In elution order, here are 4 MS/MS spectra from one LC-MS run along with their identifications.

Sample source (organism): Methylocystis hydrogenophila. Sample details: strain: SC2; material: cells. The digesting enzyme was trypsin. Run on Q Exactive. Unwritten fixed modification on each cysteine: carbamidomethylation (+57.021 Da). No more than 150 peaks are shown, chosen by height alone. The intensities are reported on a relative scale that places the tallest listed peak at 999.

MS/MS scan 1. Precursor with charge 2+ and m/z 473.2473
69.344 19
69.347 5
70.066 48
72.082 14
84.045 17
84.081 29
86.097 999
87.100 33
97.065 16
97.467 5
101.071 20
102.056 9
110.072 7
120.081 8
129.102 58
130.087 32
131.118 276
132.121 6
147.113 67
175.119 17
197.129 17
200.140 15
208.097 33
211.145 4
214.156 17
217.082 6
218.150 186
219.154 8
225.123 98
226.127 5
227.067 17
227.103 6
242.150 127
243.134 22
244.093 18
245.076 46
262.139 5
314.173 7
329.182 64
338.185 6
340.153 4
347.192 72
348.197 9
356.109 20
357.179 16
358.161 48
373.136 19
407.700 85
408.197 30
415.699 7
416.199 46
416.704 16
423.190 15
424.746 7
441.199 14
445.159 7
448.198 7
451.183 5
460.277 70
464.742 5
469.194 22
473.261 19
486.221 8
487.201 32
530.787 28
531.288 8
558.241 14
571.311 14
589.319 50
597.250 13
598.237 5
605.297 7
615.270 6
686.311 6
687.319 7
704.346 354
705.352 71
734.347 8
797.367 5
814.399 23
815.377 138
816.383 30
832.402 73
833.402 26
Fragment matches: y1 at 147.113; y2 at 218.150; y3 at 347.192; y4 at 460.277; y5 at 589.319; y6 at 704.346; y7 at 832.402; b2 at 242.150; b3 at 357.179; b4 at 486.221; y1-H2O at 129.102; y1-NH3 at 130.087; y2-H2O at 200.140; y5-H2O at 571.311; y6-NH3 at 687.319; y7-H2O at 814.399; y7-NH3 at 815.377; y7-H2O 2+ at 407.700; b2-NH3 at 225.123; b3-NH3 at 340.153; b4-NH3 at 469.194; a2 at 214.156; a3 at 329.182; internal-DE-CO at 217.082; internal-DE-H2O at 227.067; internal-EI at 243.134; internal-QD at 244.093; internal-DE at 245.076; internal-IEA at 314.173; internal-DEI at 358.161; internal-QDE at 373.136; internal-DEIE at 487.201; E-H2O immonium at 84.045; K-NH3 immonium at 84.081; L/I immonium at 86.097; Q immonium at 101.071; E immonium at 102.056; L/I immonium M+1 at 87.100; y2 M+1 at 219.154; b2-NH3 M+1 at 226.127; y3 M+1 at 348.197; y6 M+1 at 705.352; y7-NH3 M+1 at 816.383; y7 M+1 at 833.402
Match: LQDEIEAK
P(correct): 99%
Not ruled out: none
Mods: none
Bonds covered: 7 of 7
Stretches of unproven order: none

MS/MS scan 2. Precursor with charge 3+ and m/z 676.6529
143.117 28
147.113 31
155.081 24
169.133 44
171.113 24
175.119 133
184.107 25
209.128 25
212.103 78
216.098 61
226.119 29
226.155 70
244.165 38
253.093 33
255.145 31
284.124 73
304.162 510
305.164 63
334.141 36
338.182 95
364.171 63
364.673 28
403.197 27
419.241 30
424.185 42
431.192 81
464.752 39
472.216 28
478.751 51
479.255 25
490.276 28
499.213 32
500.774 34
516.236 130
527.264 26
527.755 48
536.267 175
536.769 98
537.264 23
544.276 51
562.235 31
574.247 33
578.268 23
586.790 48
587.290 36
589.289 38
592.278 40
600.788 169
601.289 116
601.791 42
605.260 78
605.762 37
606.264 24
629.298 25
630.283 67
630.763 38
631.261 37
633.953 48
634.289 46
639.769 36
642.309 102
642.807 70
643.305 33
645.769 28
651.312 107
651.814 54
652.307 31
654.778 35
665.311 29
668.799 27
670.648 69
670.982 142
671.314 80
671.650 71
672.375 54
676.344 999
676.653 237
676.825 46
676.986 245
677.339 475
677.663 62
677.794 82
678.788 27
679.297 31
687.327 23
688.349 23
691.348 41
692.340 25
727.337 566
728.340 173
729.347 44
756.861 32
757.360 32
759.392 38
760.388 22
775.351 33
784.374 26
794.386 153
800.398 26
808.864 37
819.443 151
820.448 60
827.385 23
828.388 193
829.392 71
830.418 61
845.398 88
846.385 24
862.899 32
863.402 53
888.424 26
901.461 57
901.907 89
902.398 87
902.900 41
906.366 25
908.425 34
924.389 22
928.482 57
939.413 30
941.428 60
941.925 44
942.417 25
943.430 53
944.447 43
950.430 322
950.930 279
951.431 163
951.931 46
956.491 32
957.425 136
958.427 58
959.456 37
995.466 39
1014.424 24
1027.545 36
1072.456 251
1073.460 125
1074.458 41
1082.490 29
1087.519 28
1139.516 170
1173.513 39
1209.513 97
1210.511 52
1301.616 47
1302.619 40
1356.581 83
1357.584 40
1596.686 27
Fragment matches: y1 at 175.119; y2 at 304.162; y4 at 516.236; y5 at 630.283; y6 at 727.337; y6 2+ at 364.171; y7 at 828.388; y8 at 957.425; y9 at 1072.456; y10 at 1209.513; y10 2+ at 605.260; y11 at 1356.581; y11 2+ at 678.788; y13 2+ at 808.864; y15 2+ at 901.907; y16 2+ at 950.430; y16 3+ at 633.953; b2 at 226.155; b6 at 672.375; b7 at 819.443; b8 at 956.491; b8 2+ at 478.751; b9 2+ at 536.267; b10 2+ at 600.788; b11 at 1301.616; b11 2+ at 651.312; b13 2+ at 756.861; b15 2+ at 862.899; y4-NH3 at 499.213; y8-H2O at 939.413; y16-H2O 2+ at 941.428; b2-NH3 at 209.128; b9-H2O 2+ at 527.264; b9-NH3 2+ at 527.755; b10-NH3 2+ at 592.278; b11-H2O 2+ at 642.309; prec-H2O 3+ at 670.648; prec-NH3 3+ at 670.982; prec 3+ at 676.653; internal-PG at 155.081; internal-PN-CO at 184.107; internal-PN at 212.103; internal-HD at 253.093; internal-PGE at 284.124; internal-GEF at 334.141; internal-PNPD at 424.185; internal-PGEF at 431.192; internal-PGEFI at 544.276; internal-PGEFIF at 691.348; y2 M+1 at 305.164; y6 2+ M+1 at 364.673; b8 2+ M+1 at 479.255; b9 2+ M+1 at 536.769; b10 2+ M+1 at 601.289; b10 2+ M+2 at 601.791; y10 2+ M+1 at 605.762; y10 2+ M+2 at 606.264; y16 3+ M+1 at 634.289; b11-H2O 2+ M+1 at 642.807; b11-H2O 2+ M+2 at 643.305; b11 2+ M+1 at 651.814; prec-NH3 3+ M+1 at 671.314; prec-NH3 3+ M+2 at 671.650; prec 3+ M+1 at 676.986; y6 M+1 at 728.340; y6 M+2 at 729.347; b13 2+ M+1 at 757.360; b7 M+1 at 820.448; y7 M+1 at 829.392; b15 2+ M+1 at 863.402; y16-H2O 2+ M+1 at 941.925; y16 2+ M+1 at 950.930; y16 2+ M+2 at 951.431; y16 2+ M+3 at 951.931; y8 M+1 at 958.427; y9 M+1 at 1073.460; y9 M+2 at 1074.458; y10 M+1 at 1210.511; b11 M+1 at 1302.619; y11 M+1 at 1357.584
Match: KPGEFIFHDETPNPDER
P(correct): 99%
Not ruled out: none
Mods: none
Bonds covered: 13 of 16
Stretches of unproven order: G3-E4, F5-I6, P14-D15

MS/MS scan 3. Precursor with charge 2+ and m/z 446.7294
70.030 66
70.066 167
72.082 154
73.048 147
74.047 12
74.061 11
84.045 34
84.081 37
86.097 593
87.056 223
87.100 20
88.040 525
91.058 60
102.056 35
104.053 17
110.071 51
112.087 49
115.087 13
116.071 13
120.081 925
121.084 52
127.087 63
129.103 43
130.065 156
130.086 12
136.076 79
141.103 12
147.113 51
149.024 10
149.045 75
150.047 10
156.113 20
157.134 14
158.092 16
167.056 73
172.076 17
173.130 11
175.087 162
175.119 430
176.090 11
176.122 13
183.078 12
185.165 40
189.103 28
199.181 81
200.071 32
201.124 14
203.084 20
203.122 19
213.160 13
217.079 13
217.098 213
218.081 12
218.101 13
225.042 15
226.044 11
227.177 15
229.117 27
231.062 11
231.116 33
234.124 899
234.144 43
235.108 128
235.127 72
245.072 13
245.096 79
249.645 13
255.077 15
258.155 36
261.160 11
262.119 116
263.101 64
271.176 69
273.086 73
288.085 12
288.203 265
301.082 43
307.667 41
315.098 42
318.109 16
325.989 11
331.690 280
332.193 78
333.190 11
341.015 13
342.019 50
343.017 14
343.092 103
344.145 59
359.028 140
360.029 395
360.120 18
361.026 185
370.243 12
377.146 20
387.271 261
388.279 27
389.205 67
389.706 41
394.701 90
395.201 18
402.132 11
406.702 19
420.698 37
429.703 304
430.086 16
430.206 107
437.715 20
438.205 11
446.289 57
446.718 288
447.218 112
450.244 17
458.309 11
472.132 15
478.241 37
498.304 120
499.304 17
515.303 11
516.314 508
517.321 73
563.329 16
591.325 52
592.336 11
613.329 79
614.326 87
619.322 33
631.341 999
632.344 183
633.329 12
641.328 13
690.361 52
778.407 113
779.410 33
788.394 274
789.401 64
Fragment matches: y1 at 175.119; y2 at 288.203; y3 at 387.271; y4 at 516.314; y5 at 631.341; y6 at 778.407; b2 at 262.119; b3 at 377.146; y1-NH3 at 158.092; y2-NH3 at 271.176; y3-NH3 at 370.243; y4-H2O at 498.304; y5-H2O at 613.329; b3-NH3 at 360.120; a1 at 87.056; a2 at 234.124; internal-VL-CO at 185.165; internal-EV-CO at 201.124; internal-VL at 213.160; internal-EV at 229.117; internal-FD-CO at 235.108; internal-FD at 263.101; internal-DEV at 344.145; V immonium at 72.082; E-H2O immonium at 84.045; L/I immonium at 86.097; D immonium at 88.040; E immonium at 102.056; R-NH3 immonium at 112.087; F immonium at 120.081; L/I immonium M+1 at 87.100; F immonium M+1 at 121.084; y1 M+1 at 176.122; a2 M+1 at 235.127; y4-H2O M+1 at 499.304; y4 M+1 at 517.321; y5 M+1 at 632.344; y6 M+1 at 779.410
Match: NFDEVLR
P(correct): 99%
Not ruled out: none
Mods: none
Bonds covered: 6 of 6
Stretches of unproven order: none

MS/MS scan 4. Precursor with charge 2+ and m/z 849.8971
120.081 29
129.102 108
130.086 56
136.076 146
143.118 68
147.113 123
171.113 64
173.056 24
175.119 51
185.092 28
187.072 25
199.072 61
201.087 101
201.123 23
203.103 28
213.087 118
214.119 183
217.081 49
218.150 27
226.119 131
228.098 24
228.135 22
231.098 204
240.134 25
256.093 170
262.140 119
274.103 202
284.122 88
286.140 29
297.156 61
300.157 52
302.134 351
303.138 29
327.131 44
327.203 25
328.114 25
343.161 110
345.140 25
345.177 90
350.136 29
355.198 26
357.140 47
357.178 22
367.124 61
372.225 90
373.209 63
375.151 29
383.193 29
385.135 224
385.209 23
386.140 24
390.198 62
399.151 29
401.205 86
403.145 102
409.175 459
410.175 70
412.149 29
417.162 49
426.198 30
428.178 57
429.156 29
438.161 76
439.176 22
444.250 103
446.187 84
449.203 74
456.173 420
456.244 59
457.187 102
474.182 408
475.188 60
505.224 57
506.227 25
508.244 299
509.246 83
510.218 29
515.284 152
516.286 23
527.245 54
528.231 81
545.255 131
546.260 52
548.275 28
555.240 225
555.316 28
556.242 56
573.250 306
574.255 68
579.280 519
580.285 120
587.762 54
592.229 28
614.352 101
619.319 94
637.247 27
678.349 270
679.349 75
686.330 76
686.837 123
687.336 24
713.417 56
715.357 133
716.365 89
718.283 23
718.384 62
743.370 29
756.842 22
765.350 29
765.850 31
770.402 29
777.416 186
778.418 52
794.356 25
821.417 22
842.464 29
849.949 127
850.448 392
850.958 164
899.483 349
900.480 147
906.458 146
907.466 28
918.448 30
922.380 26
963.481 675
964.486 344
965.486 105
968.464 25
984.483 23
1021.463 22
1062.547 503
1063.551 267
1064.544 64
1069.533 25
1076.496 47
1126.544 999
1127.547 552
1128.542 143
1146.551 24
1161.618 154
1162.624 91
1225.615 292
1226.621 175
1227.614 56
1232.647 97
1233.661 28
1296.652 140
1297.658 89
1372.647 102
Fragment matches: y1 at 147.113; y2 at 262.140; y3 at 409.175; y4 at 508.244; y5 at 579.280; y6 at 678.349; y7 at 777.416; y8 at 906.458; y9 at 963.481; y10 at 1126.544; y11 at 1225.615; y12 at 1296.652; b2 at 173.056; b3 at 274.103; b4 at 403.145; b5 at 474.182; b6 at 573.250; b9 at 922.380; y1-H2O at 129.102; y1-NH3 at 130.086; y3-CH4SO at 345.177; y5-CH4SO at 515.284; y6-CH4SO at 614.352; y7-CH4SO at 713.417; y8-CH4SO at 842.464; y9-CH4SO at 899.483; y10-CH4SO at 1062.547; y11-CH4SO at 1161.618; y12-CH4SO at 1232.647; b3-H2O at 256.093; b4-H2O at 385.135; b5-H2O at 456.173; b6-H2O at 555.240; a4 at 375.151; a5 at 446.187; a6 at 545.255; internal-AV-CO at 143.118; internal-AV at 171.113; internal-GE at 187.072; internal-DT-H2O at 199.072; internal-EA at 201.087; internal-TE-CO at 203.103; internal-TE-H2O at 213.087; internal-DT at 217.081; internal-TE at 231.098; internal-TEA-H2O at 284.122; internal-GEV at 286.140; internal-EAV at 300.157; internal-TEA at 302.134; internal-YGE at 350.136; internal-GEVV at 385.209; internal-TEAV at 401.205; internal-DTEA at 417.162; internal-VYGE at 449.203; Y immonium at 136.076; internal-TEA M+1 at 303.138; b4-H2O M+1 at 386.140; y3 M+1 at 410.175; b5 M+1 at 475.188; y4 M+1 at 509.246; y5-CH4SO M+1 at 516.286; a6 M+1 at 546.260; b6-H2O M+1 at 556.242; b6 M+1 at 574.255; y5 M+1 at 580.285; y6 M+1 at 679.349; y7 M+1 at 778.418; y9-CH4SO M+1 at 900.480; y8 M+1 at 907.466; y9 M+1 at 964.486; y9 M+2 at 965.486; y10-CH4SO M+1 at 1063.551; y10 M+1 at 1127.547; y10 M+2 at 1128.542; y11-CH4SO M+1 at 1162.624; y11 M+1 at 1226.621; y11 M+2 at 1227.614; y12 M+1 at 1297.658
Match: GDTEAVYGEVVAVM(+15.99)DK
P(correct): 99%
Not ruled out: none
Mods: oxidation on M14
Bonds covered: 14 of 15
Stretches of unproven order: G1-D2